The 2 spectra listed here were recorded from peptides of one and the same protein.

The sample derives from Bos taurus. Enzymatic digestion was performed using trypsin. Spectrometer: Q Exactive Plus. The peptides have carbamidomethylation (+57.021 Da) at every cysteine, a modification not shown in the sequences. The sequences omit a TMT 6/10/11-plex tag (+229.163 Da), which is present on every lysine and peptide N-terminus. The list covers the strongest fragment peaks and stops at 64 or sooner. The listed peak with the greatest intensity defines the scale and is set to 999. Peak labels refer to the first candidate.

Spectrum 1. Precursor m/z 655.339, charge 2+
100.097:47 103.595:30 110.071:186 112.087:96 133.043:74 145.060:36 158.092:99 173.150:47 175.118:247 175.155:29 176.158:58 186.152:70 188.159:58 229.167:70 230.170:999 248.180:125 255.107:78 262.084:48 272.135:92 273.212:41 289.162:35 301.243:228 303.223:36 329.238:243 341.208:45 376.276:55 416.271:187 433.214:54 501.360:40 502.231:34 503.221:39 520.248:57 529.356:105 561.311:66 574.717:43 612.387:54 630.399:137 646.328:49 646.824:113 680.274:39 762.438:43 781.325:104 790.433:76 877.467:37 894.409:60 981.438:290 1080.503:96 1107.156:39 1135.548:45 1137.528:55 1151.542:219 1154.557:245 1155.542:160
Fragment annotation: 433.214 is y4, 520.248 is y5 +S, 680.274 is y6 +C, 781.325 is y7 +T, 894.409 is y8 +I, 981.438 is y9 +S, 329.238 is b1 +V, 416.271 is b2 +S, 529.356 is b3 +I, 630.399 is b4 +T, 790.433 is b5 +C, 877.467 is b6 +S, 502.231 is y5-H2O, 503.221 is y5-NH3, 612.387 is b4-H2O, 301.243 is a1, 501.360 is a3, 762.438 is a5, 646.328 is parent-H2O++, 646.824 is parent-NH3++, 112.087 is Imm-R-NH3, 133.043 is Imm-C(cam), 230.170 is tag ion
First choice: VSITCSGRSN - 0.95

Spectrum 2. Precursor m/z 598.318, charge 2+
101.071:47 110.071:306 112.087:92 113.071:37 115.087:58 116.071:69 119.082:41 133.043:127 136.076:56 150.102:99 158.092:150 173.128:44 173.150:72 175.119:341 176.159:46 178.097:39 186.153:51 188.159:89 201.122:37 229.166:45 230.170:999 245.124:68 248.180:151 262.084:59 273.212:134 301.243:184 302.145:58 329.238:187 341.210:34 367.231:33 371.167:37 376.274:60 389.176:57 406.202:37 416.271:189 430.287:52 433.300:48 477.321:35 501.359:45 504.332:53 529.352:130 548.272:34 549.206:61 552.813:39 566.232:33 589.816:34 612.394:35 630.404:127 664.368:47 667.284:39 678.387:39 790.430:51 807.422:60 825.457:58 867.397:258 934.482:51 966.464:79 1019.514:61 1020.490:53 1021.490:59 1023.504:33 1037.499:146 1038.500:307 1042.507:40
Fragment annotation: 406.202 is y4, 566.232 is y5 +C, 667.284 is y6 +T, 867.397 is y8 +SI, 329.238 is b1 +V, 416.271 is b2 +S, 529.352 is b3 +I, 630.404 is b4 +T, 790.430 is b5 +C, 934.482 is b7 +SG, 245.124 is y2-NH3, 302.145 is y3-NH3, 389.176 is y4-NH3, 549.206 is y5-NH3, 612.394 is b4-H2O, 301.243 is a1, 501.359 is a3, 112.087 is Imm-R-NH3, 133.043 is Imm-C(cam), 230.170 is tag ion
First choice: VSITCSGRS - 0.99

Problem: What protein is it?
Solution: Ig lamda chain variable region (A0A6B9SE81).

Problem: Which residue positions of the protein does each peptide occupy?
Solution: VSITCSGRS (20-28), VSITCSGRSN (20-29).

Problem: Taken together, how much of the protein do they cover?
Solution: They cover 9% of the protein, 10 of its 113 residues.